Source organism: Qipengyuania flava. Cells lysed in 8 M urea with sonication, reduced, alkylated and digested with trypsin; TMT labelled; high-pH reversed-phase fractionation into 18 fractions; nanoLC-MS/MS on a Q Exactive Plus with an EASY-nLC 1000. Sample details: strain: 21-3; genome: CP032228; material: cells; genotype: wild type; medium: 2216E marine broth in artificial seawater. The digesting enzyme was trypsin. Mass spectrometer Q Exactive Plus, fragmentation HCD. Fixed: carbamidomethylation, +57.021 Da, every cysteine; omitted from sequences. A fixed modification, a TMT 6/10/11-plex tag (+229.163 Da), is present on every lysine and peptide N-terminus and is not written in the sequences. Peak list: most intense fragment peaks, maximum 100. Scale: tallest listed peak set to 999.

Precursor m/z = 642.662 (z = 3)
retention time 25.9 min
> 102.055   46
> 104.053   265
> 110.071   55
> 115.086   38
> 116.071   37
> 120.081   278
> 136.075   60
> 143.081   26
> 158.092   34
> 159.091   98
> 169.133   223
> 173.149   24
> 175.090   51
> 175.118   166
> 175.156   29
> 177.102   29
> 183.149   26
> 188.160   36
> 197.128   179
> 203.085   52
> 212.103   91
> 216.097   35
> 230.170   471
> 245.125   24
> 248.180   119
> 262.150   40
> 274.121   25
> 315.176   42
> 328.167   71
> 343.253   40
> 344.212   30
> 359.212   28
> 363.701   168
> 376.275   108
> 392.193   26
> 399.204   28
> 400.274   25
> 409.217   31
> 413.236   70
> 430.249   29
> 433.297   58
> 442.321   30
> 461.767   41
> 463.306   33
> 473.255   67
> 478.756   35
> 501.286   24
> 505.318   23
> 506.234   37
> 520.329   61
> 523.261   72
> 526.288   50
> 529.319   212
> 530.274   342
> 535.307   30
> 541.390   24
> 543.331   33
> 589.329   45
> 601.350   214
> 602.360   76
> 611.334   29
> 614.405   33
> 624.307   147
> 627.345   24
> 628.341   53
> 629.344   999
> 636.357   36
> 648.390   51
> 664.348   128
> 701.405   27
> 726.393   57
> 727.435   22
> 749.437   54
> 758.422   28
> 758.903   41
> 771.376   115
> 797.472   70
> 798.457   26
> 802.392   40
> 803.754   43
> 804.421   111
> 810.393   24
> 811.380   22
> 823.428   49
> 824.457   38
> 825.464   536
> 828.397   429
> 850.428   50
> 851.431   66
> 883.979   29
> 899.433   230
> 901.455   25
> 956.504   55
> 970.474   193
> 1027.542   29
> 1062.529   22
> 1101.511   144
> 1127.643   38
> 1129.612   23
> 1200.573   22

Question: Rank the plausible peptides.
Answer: NEGVPVMAAGFTNFSR (0.99)

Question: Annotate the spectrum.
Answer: 102.06 is immonium E; 104.05 is immonium M; 115.09 is int(AA-CO); 120.08 is immonium F; 143.08 is int(AA); 158.09 is y1-NH3; 169.13 is int(VP-CO); 175.09 is int(MA-CO); 175.12 is y1; 197.13 is int(VP); 203.09 is int(MA); 216.10 is int(TN); 230.17 is cleaved tag; 245.13 is y2-NH3; 262.15 is y2; 274.12 is int(MAA); 328.17 is int(PVM); 344.21 is b1; 392.19 is y3-NH3; 399.20 is int(PVMA); 409.22 is y3; 473.26 is b2; 506.23 is y4-NH3; 523.26 is y4; 530.27 is b3; 601.35 is a4; 611.33 is b4-H2O; 624.31 is y5; 629.34 is b4; 726.39 is b5; 771.38 is y6; 797.47 is a6; 810.39 is y7-H2O; 825.46 is b6; 828.40 is y7; 899.43 is y8; 956.50 is b7; 970.47 is y9; 1027.54 is b8; 1101.51 is y10; 1200.57 is y11